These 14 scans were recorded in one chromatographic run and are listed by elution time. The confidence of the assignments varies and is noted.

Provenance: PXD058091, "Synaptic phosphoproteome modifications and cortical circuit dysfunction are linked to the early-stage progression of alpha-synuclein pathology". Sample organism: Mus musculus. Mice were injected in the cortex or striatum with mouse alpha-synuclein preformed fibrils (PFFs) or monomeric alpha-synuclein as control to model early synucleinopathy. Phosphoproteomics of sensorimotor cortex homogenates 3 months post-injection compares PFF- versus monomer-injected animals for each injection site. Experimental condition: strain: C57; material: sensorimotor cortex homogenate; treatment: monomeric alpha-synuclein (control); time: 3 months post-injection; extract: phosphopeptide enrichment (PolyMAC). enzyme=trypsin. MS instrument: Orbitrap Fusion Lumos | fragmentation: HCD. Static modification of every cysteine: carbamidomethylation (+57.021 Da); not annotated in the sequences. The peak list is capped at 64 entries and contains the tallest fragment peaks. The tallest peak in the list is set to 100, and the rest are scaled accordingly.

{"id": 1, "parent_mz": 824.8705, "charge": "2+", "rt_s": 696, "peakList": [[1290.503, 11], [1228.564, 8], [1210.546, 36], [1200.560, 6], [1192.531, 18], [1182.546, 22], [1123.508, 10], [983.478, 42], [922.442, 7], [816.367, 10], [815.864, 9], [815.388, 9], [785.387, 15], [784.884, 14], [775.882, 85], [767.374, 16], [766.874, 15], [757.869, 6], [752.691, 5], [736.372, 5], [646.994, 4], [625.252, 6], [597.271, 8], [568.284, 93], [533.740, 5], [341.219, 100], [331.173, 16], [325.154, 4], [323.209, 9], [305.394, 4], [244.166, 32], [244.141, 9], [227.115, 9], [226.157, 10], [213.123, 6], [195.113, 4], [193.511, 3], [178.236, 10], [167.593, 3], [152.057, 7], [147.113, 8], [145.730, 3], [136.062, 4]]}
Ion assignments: 147.113 -> y1, 244.166 -> y2, 341.219 -> y3, 815.388 -> y9, 983.478 -> y11, 244.141 -> b2, 331.173 -> b3, 226.157 -> y2-H2O, 323.209 -> y3-H2O, 227.115 -> b2-NH3, 568.284 -> b6-H3PO4, 736.372 -> b8-H3PO4, 922.442 -> b10-H3PO4, 1123.508 -> b13-H3PO4, 1210.546 -> b14-H3PO4, 1290.503 -> b14-H2O, 775.882 -> precursor-H3PO4^2, 815.864 -> precursor-H2O^2, 195.113 -> int PP, 816.367 -> precursor-H2O^2 M+1
Interpretation: SRSPGT[Phospho]PAGEGSGSPPK (0.95)

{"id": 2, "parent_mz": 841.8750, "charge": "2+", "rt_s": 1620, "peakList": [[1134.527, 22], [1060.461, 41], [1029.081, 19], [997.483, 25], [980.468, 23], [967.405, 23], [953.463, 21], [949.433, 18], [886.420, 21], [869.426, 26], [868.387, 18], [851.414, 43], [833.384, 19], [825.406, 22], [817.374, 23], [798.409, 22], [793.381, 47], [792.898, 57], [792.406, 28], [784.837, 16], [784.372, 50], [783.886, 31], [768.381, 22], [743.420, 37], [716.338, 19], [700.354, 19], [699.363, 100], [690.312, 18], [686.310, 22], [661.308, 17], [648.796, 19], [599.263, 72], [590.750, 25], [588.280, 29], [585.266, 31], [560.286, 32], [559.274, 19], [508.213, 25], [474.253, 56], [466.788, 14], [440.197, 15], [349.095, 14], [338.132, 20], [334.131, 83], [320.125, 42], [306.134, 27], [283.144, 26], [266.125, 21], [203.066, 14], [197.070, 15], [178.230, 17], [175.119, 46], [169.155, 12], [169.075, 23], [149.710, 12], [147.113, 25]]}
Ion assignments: 175.119 -> y1, 474.253 -> y4, 699.363 -> y6, 967.405 -> y8, 338.132 -> b3, 588.280 -> b5, 716.338 -> b6, 817.374 -> b7, 768.381 -> y7-H3PO4, 869.426 -> y8-H3PO4, 997.483 -> y9-H3PO4, 320.125 -> b3-H2O, 886.420 -> b8-H3PO4, 560.286 -> a5, 792.898 -> precursor-H3PO4^2
Interpretation: SSYLHQTS[Phospho]PQPAMR (0.95)

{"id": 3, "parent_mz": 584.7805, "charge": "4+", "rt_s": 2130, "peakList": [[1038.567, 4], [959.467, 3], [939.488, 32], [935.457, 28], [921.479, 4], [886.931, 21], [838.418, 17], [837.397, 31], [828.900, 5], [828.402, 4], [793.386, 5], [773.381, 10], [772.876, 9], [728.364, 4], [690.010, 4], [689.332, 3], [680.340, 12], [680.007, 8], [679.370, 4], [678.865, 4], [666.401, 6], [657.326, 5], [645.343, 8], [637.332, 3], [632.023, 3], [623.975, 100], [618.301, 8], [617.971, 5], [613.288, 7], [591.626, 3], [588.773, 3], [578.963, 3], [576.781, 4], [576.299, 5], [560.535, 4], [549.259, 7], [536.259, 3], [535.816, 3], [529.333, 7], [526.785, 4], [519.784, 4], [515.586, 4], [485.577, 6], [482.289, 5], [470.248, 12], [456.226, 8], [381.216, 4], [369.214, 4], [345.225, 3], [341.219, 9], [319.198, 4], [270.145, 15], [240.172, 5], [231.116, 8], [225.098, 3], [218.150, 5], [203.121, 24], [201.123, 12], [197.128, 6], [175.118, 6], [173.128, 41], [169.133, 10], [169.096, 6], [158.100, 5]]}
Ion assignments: 175.118 -> y1, 345.225 -> y3, 645.343 -> y5, 456.226 -> y7^2, 549.259 -> y9^2, 772.876 -> y13^2, 515.586 -> y13^3, 837.397 -> y14^2, 886.931 -> y15^2, 591.626 -> y15^3, 935.457 -> y16^2, 623.975 -> y16^3, 201.123 -> b2, 270.145 -> b3-H3PO4, 369.214 -> b4-H3PO4, 173.128 -> a2, 169.133 -> int VP-CO, 197.128 -> int VP, 773.381 -> y13^2 M+1
Interpretation: TVS[Phospho]VPVEGRPHGEHEYHLGR (0.95)

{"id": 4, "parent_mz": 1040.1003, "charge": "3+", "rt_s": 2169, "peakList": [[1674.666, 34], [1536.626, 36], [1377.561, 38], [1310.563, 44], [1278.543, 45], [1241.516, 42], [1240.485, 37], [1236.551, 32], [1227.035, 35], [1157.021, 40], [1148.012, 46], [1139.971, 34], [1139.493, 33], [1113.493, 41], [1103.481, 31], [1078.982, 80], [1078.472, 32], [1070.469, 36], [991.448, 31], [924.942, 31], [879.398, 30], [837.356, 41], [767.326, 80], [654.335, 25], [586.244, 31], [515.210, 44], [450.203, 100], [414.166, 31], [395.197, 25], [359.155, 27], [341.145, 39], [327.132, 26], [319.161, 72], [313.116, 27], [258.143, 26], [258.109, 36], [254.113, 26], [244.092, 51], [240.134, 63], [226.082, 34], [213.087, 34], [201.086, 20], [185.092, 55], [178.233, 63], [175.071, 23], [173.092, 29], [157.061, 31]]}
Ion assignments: 319.161 -> y3, 450.203 -> y4, 767.326 -> y7, 1377.561 -> y13, 1078.472 -> y21^2, 175.071 -> b2, 157.061 -> b2-H2O, 244.092 -> b3-H2O, 258.109 -> int AAD, 359.155 -> int SEAA, 1078.982 -> y21^2 M+1
Interpretation: SSSSTTASSS[Phospho]PSTVVHSAHSEAADSTEMGDK (0.15) or SSSSTTAS[Phospho]SSPSTVVHSAHSEAADSTEMGDK (0.10) or SSSSTT[Phospho]ASSSPSTVVHSAHSEAADSTEMGDK (0.05) or SSS[Phospho]STTASSSPSTVVHSAHSEAADSTEMGDK (0.05)

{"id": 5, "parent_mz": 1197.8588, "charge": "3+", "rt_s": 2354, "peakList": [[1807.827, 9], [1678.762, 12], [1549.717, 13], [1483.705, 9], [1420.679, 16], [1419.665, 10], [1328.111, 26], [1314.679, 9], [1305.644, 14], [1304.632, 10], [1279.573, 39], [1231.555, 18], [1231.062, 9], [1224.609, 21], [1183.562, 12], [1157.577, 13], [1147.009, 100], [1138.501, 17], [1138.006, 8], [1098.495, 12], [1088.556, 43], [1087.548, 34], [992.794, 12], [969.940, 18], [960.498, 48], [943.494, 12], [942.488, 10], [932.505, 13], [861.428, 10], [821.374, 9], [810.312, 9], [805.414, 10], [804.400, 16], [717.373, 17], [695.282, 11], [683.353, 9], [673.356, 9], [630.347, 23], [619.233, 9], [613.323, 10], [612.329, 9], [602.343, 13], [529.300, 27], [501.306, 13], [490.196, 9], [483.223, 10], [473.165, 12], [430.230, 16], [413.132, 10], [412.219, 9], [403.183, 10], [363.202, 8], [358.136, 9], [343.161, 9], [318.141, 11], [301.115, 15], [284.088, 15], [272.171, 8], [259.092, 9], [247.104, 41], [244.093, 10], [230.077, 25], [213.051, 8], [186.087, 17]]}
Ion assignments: 272.171 -> y2, 673.356 -> y7, 943.494 -> y10, 1087.548 -> y12, 1224.609 -> y13, 1483.705 -> y15, 969.940 -> y19^2, 1147.009 -> y22^2, 1231.062 -> y24^2, 1279.573 -> y25^2, 1328.111 -> y26^2, 343.161 -> b4, 1138.006 -> y22-H2O^2, 1138.501 -> y22-NH3^2, 483.223 -> b6-H2O, 363.202 -> int PPPA, 695.282 -> int PPCPQD, 1088.556 -> y12 M+1, 1231.555 -> y24^2 M+1
Interpretation: GTPSGTPATS[Phospho]PPPAPPCPQDDCVHGSAAQASATAPR (0.40) or GTPSGT[Phospho]PATSPPPAPPCPQDDCVHGSAAQASATAPR (0.35) or GTPSGTPAT[Phospho]SPPPAPPCPQDDCVHGSAAQASATAPR (0.10)

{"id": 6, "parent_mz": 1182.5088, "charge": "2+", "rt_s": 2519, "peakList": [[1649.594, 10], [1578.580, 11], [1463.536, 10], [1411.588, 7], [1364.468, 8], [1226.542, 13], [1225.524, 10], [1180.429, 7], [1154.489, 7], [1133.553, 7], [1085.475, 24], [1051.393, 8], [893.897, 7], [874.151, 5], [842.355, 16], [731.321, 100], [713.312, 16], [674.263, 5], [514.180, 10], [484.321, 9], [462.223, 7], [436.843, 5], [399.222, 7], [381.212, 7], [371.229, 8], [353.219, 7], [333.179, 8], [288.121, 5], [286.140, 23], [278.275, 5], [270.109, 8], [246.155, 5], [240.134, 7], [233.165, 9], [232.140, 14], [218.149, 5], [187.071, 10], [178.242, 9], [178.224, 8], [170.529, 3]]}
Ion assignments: 218.149 -> y2, 333.179 -> y3, 462.223 -> y4, 731.321 -> y7, 1085.475 -> y10, 187.071 -> b2, 286.140 -> b3, 399.222 -> b4, 713.312 -> y7-H2O, 842.355 -> y8-NH3, 1154.489 -> y11-H3PO4, 1225.524 -> y12-H3PO4, 381.212 -> b4-H2O, 371.229 -> a4, 270.109 -> int PGD, 514.180 -> int PGDED
Interpretation: EGVILTNENAAS[Phospho]PEQPGDEDAK (0.90)

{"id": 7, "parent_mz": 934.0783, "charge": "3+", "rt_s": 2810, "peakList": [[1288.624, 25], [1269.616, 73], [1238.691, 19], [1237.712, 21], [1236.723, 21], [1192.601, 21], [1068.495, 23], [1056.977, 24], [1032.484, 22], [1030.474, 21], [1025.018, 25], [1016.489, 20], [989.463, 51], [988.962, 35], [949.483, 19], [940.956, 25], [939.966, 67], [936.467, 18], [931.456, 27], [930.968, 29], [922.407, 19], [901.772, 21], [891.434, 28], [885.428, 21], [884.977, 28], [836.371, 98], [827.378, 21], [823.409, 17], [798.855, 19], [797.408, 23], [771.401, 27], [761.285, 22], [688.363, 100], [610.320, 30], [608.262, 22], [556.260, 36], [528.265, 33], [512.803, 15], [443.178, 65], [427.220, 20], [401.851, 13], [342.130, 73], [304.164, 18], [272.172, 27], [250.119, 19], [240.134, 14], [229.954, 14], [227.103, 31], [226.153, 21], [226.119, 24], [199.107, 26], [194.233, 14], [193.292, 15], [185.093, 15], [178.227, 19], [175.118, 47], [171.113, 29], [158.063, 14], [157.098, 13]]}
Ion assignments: 175.118 -> y1, 304.164 -> y2, 688.363 -> y6, 827.378 -> y14^2, 988.962 -> y17^2, 199.107 -> b2, 443.178 -> b4, 556.260 -> b5, 771.401 -> y7-H3PO4, 1269.616 -> y11-H3PO4, 939.966 -> y17-H3PO4^2, 1030.474 -> y18-H3PO4^2, 171.113 -> a2, 528.265 -> a5, 342.130 -> int PED, 610.320 -> int PPEGTK, 989.463 -> y17^2 M+1
Interpretation: TPEDIST[Phospho]PPEGTKPCLQT[Phospho]PVTSER (0.95)

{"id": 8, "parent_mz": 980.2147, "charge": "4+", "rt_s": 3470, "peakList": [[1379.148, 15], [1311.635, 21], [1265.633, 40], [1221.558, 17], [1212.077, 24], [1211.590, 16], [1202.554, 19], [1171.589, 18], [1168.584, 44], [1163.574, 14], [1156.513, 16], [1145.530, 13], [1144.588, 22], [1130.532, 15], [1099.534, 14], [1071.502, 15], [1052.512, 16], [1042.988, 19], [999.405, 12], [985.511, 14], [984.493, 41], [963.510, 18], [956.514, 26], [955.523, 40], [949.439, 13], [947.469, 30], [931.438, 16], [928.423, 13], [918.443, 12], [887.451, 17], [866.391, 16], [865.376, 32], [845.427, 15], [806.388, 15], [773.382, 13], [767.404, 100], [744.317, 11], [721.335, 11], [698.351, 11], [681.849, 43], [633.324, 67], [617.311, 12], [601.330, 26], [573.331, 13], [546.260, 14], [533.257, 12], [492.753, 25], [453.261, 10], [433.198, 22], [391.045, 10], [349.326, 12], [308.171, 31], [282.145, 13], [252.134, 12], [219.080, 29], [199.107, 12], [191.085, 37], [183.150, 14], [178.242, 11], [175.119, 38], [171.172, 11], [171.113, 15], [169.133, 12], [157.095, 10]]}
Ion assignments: -
Interpretation: unassigned

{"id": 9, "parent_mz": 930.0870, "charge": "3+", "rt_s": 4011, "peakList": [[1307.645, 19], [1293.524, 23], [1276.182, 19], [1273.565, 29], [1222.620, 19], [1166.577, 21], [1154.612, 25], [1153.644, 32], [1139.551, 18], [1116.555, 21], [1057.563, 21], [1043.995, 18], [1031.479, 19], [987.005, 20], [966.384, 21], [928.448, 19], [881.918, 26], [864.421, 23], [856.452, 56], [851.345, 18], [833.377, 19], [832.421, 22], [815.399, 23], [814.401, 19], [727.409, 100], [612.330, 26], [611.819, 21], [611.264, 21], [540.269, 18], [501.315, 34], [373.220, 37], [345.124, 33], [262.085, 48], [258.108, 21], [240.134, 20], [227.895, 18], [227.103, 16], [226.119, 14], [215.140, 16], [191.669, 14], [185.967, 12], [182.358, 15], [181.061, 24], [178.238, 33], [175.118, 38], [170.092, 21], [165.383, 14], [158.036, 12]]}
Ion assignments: 175.118 -> y1, 373.220 -> y3, 501.315 -> y4, 727.409 -> y6, 856.452 -> y7, 262.085 -> b2, 611.819 -> y11-H3PO4^2, 345.124 -> b3-H2O, 928.448 -> b8-NH3
Interpretation: NM[Oxidation]TVEQLLTGS[Phospho]PTS[Phospho]PTVEPEKPTR (0.50) or NM[Oxidation]TVEQLLTGSPT[Phospho]S[Phospho]PTVEPEKPTR (0.10) or NM[Oxidation]T[Phospho]VEQLLTGSPTS[Phospho]PTVEPEKPTR (0.10) or NM[Oxidation]TVEQLLT[Phospho]GSPTS[Phospho]PTVEPEKPTR (0.05)

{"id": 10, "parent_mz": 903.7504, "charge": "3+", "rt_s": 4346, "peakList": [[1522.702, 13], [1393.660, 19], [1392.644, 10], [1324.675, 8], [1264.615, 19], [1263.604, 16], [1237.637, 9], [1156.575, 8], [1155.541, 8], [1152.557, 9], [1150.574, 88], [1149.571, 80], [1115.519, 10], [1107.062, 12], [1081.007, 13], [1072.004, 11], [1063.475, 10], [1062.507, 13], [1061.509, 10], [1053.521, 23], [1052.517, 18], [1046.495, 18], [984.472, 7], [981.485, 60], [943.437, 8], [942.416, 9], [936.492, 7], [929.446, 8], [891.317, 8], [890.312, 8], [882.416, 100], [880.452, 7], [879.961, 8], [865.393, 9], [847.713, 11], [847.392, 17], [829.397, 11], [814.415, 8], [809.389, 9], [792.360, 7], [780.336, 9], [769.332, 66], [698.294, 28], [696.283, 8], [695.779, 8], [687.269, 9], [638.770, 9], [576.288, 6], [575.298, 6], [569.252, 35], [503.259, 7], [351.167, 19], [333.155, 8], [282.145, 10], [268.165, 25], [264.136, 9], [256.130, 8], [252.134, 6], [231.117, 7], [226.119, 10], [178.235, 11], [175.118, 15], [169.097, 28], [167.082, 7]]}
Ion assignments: 175.118 -> y1, 569.252 -> y4, 698.294 -> y5, 769.332 -> y6, 882.416 -> y7, 981.485 -> y8, 1052.517 -> y9, 1149.571 -> y10, 575.298 -> y10^2, 1263.604 -> y11, 1392.644 -> y12, 268.165 -> b3, 865.393 -> y7-NH3, 169.097 -> int PA, 252.134 -> int GPP, 256.130 -> int PSA, 264.136 -> int PPS-H2O, 282.145 -> int PPS, 1053.521 -> y9 M+1, 1150.574 -> y10 M+1, 1264.615 -> y11 M+1
Interpretation: LGPPSS[Phospho]PSAADKEENPAVLAESCFR (0.60) or LGPPSSPS[Phospho]AADKEENPAVLAESCFR (0.15) or LGPPS[Phospho]SPSAADKEENPAVLAESCFR (0.10)

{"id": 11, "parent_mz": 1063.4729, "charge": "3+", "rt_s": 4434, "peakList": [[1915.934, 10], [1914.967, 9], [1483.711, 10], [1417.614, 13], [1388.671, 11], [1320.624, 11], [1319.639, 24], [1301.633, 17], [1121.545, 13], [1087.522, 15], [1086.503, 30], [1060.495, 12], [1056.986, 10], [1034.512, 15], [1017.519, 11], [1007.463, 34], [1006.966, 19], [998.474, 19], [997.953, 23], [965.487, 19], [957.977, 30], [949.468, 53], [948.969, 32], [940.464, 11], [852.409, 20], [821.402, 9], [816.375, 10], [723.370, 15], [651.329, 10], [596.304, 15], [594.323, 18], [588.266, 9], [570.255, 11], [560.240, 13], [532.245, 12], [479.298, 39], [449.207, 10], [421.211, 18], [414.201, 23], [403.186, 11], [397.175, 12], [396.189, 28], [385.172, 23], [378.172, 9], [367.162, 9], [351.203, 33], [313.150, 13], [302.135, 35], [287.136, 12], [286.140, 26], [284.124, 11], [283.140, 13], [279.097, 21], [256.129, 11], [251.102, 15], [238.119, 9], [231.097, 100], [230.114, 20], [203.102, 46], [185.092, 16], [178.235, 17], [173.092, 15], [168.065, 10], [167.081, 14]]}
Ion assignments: 351.203 -> y3, 479.298 -> y4, 594.323 -> y5, 723.370 -> y6, 852.409 -> y7, 965.487 -> y8, 1417.614 -> y12, 231.097 -> b2, 302.135 -> b3, 403.186 -> b4, 588.266 -> b6, 816.375 -> b8, 1034.512 -> y9-H3PO4, 1121.545 -> y10-H3PO4, 1319.639 -> y12-H3PO4, 1006.966 -> y19-H3PO4^2, 284.124 -> b3-H2O, 385.172 -> b4-H2O, 570.255 -> b6-H2O, 1060.495 -> b10-H2O, 203.102 -> a2, 167.081 -> int PS-H2O, 173.092 -> int AT, 185.092 -> int PS, 230.114 -> int TQ, 238.119 -> int PSA-H2O, 251.102 -> int DY-CO, 256.129 -> int PSA, 279.097 -> int DY, 286.140 -> int GLD, 287.136 -> int TQG, 313.150 -> int PSAG, 414.201 -> int QGLD, 449.207 -> int GLDY, 1007.463 -> y19-H3PO4^2 M+1
Interpretation: TEATQGLDYVPSAGTIS[Phospho]PTSS[Phospho]LEEDKGFK (0.75) or TEATQGLDYVPSAGT[Phospho]ISPTSS[Phospho]LEEDKGFK (0.05) or TEATQGLDYVPS[Phospho]AGTISPTSS[Phospho]LEEDKGFK (0.05) or TEATQGLDYVPSAGTIS[Phospho]PTS[Phospho]SLEEDKGFK (0.05)

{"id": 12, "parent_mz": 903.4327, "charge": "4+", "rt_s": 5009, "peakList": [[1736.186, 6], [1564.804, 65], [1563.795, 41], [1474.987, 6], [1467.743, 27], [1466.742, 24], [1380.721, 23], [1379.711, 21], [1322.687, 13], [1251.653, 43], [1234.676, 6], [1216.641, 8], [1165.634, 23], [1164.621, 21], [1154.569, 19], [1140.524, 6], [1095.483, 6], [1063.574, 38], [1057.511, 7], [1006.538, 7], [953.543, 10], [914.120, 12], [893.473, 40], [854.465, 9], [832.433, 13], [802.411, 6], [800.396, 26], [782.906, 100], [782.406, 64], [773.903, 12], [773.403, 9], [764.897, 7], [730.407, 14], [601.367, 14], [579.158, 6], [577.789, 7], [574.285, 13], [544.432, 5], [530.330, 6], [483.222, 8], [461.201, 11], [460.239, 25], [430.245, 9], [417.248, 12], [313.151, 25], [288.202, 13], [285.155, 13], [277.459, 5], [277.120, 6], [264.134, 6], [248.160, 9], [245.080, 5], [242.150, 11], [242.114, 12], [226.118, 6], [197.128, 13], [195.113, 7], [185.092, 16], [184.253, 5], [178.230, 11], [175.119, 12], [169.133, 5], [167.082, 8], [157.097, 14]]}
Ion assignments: 248.160 -> y2, 460.239 -> y4, 1057.511 -> y10, 1154.569 -> y11, 577.789 -> y11^2, 185.092 -> b2, 461.201 -> b4, 574.285 -> b5, 167.082 -> b2-H2O, 157.097 -> a2
Interpretation: SPFEIIS[Phospho]PPASPPEMTGQRVPSAPGQESPVPDTK (0.40) or SPFEIISPPAS[Phospho]PPEMTGQRVPSAPGQESPVPDTK (0.15)
Probably co-isolated: AAVPSGASTGIYEALELR, charge 2, m/z 902.98; its peaks: 175.119 -> y1, 242.150 -> b3, 288.202 -> y2, 417.248 -> y3, 530.330 -> y4, 601.367 -> y5, 730.407 -> y6, 893.473 -> y7, 1063.574 -> y9, 1164.621 -> y10, 1251.653 -> y11, 1322.687 -> y12, 1379.711 -> y13, 1466.742 -> y14, 1563.795 -> y15

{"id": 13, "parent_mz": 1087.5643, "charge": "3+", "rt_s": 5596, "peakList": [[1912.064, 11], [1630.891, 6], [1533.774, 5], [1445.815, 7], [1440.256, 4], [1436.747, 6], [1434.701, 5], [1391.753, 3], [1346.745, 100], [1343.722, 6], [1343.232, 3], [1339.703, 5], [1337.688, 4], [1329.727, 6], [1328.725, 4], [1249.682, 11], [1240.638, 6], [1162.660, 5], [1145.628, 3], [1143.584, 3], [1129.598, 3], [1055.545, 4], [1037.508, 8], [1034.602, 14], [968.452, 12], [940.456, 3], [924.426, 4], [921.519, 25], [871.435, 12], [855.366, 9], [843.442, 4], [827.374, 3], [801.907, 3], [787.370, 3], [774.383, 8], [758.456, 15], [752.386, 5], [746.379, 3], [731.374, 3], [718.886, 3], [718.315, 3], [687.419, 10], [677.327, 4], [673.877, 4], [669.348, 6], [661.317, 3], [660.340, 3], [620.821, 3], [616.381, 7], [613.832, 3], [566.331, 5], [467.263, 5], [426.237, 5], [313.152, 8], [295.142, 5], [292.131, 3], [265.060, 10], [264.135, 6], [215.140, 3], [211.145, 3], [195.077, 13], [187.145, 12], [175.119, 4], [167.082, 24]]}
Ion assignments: 175.119 -> y1, 616.381 -> y5, 687.419 -> y6, 758.456 -> y7, 921.519 -> y8, 1034.602 -> y9, 1162.660 -> y10, 1249.682 -> y11, 1346.745 -> y12, 673.877 -> y12^2, 1445.815 -> y13, 1630.891 -> y15, 1912.064 -> y18, 1343.232 -> y25^2, 1391.753 -> y26^2, 215.140 -> b2, 1145.628 -> y10-NH3, 1328.725 -> y12-H2O, 1329.727 -> y12-NH3, 187.145 -> a2, 211.145 -> int LP, 265.060 -> int PS[Phospho], 295.142 -> int PSQ-H2O, 313.152 -> int PSQ, 426.237 -> int PSQL, 467.263 -> int PLAGQ, 566.331 -> int PLAGQV, 660.340 -> int PSQLYA, 677.327 -> int PEEAHL, 1343.722 -> y25^2 M+1
Interpretation: TLPS[Phospho]PPPEEAHLPLAGQVPSQLYAASLLQR (0.98)

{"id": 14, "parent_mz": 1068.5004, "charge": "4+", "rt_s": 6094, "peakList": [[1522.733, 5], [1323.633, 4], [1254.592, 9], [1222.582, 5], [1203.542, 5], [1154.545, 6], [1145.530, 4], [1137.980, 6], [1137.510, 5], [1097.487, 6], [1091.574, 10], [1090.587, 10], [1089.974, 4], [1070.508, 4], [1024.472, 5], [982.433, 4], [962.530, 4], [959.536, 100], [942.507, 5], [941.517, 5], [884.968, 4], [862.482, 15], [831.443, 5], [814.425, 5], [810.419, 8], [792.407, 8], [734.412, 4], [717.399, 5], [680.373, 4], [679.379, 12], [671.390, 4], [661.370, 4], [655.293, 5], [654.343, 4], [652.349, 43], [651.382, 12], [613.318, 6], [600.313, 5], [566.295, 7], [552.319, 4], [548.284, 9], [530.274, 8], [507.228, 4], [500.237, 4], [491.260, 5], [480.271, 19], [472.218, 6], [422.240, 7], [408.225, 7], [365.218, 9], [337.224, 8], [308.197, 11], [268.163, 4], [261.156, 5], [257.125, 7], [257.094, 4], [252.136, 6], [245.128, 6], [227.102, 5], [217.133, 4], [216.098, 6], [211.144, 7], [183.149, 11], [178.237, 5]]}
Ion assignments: 261.156 -> y2, 408.225 -> y3, 652.349 -> y5, 862.482 -> y7, 959.536 -> y8, 480.271 -> y8^2, 1090.587 -> y9, 884.968 -> y17^2, 941.517 -> y18^2, 216.098 -> b2, 472.218 -> b4, 600.313 -> b5, 1254.592 -> b11, 942.507 -> y8-NH3, 1137.510 -> b10-H2O, 1323.633 -> b12-H3PO4, 183.149 -> int IP-CO, 211.144 -> int IP, 217.133 -> int PF-CO, 227.102 -> int PE, 245.128 -> int PF, 252.136 -> int PGP, 257.125 -> int QQ, 268.163 -> int IPG, 308.197 -> int PPL, 365.218 -> int IPGP, 422.240 -> int PGPLG, 500.237 -> int PTATE, 552.319 -> int PPLPF, 613.318 -> int PTATEI, 655.293 -> int PEEEAV
Interpretation: SQQQKPEEEAVS[Phospho]SSQS[Phospho]PTATEIPGPLGSGLMPPLPFFNK (0.15) or SQQQKPEEEAVSSS[Phospho]QS[Phospho]PTATEIPGPLGSGLMPPLPFFNK (0.15) or SQQQKPEEEAVSS[Phospho]SQS[Phospho]PTATEIPGPLGSGLMPPLPFFNK (0.15) or SQQQKPEEEAVSSSQS[Phospho]PT[Phospho]ATEIPGPLGSGLMPPLPFFNK (0.05)